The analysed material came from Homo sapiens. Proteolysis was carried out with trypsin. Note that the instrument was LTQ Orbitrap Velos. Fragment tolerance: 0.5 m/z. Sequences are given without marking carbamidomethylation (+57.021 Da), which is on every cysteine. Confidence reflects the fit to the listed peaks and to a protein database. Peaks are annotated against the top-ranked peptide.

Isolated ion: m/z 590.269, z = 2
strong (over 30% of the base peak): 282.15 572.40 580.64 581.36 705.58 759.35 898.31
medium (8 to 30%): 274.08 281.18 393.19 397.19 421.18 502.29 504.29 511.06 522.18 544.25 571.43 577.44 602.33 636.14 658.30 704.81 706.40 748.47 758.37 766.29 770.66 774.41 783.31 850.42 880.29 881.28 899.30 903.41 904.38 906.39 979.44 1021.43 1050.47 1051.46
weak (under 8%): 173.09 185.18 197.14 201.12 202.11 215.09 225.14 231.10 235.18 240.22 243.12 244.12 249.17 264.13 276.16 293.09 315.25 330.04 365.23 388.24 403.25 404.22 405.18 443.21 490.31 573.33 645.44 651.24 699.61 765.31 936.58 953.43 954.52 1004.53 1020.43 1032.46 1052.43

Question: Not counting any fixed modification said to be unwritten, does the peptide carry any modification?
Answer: Yes - a heavy SILAC label on R10.

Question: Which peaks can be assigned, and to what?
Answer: y1 = 185.18, y2-H2O = 264.13, b3 = 274.08, y2 = 282.15, a4 = 393.19, y3 = 397.19, b4-H2O = 403.25, b4 = 421.18, b5 = 522.18, y4 = 544.25, prec-H2O++ = 581.36, b6 = 636.14, y5 = 658.30, y6 = 759.35, b7-H2O = 765.31, b7-NH3 = 766.29, b7 = 783.31, b8-H2O = 880.29, b8 = 898.31, b8 isotope = 899.30, y7 = 906.39, y8 = 1021.43

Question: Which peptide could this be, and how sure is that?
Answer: SADFTNFDPR(+10.01) 99%

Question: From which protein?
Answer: Carbonic anhydrase 2 (CA2, P00918), residues 172 to 181.

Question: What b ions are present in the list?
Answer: b3, b4, b5, b6, b7 and b8.

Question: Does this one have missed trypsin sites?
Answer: None.